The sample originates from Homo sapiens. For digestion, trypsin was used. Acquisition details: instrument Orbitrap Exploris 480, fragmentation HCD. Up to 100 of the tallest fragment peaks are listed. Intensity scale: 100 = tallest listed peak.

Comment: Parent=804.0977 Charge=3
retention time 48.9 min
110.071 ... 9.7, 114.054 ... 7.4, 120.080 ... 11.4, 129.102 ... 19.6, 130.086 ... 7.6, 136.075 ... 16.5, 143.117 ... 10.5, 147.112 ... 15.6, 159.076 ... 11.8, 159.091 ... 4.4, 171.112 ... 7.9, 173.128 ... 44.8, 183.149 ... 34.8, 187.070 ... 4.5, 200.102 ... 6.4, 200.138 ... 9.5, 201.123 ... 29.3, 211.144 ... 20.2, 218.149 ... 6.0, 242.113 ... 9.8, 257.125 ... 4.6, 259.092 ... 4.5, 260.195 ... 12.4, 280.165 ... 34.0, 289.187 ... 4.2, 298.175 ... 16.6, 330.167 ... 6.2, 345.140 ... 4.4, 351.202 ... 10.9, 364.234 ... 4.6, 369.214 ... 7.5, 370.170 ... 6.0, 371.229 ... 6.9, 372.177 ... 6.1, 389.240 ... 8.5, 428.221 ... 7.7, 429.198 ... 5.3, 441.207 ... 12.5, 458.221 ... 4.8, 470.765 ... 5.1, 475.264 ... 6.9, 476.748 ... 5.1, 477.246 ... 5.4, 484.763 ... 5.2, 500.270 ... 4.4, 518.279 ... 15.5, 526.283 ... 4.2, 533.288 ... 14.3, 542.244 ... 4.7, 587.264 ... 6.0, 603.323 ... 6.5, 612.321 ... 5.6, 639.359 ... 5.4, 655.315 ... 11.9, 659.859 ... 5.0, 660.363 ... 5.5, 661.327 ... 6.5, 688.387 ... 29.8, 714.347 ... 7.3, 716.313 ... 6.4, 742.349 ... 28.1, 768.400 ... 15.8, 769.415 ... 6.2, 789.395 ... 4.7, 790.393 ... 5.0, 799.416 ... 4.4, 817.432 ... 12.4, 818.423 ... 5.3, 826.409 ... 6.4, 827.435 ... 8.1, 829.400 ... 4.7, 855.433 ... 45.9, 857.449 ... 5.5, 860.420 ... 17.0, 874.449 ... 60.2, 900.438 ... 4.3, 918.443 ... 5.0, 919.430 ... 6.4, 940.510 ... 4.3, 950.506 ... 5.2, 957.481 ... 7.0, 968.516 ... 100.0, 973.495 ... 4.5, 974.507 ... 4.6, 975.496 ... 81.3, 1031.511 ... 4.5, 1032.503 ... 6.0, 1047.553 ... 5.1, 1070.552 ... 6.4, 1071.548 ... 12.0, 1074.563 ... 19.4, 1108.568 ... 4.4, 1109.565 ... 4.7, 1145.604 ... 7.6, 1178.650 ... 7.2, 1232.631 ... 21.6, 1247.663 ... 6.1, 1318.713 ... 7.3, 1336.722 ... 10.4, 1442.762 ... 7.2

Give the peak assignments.
968.516: b8
975.496: y9
874.449: y8
855.433: b7
173.128: a2
183.149: int IP-CO
280.165: int PIS-H2O
688.387: y6
201.123: b2
742.349: b6
1232.631: y12
211.144: int IP
129.102: y1-H2O
1074.563: y10
298.175: int PIS
147.112: y1
518.279: y4
533.288: b9^2+
260.195: y2
817.432: y7
159.076: int SA
120.080: imm. F
143.117: int AV-CO
1336.722: b12
110.071: imm. H
389.240: y3
827.435: a7
171.112: int AV
428.221: b7^2+
130.086: y1-NH3
1145.604: y11
369.214: int PISA
1318.713: b12-H2O
1442.762: y14
1178.650: b10
957.481: y9-H2O
371.229: y3-H2O
330.167: b3
769.415: y15-H2O^2+
1247.663: b11-H2O
372.177: int IEE
660.363: b12-H2O^2+ isotope
429.198: int EGIE
484.763: b8^2+
950.506: b8-H2O
1047.553: b9-H2O
659.859: b12-H2O^2+
364.234: int HII
259.092: int EE
187.070: int GE
345.140: int TGEG
500.270: y4-H2O
799.416: y7-H2O

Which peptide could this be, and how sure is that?
TVEFQHIIPISAVTGEGIEELK
Certainty: very high, 99%
Alternative assignments: none

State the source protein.
GTP-binding protein 10 (GTPBP10, A4D1E9), residues 315 to 336.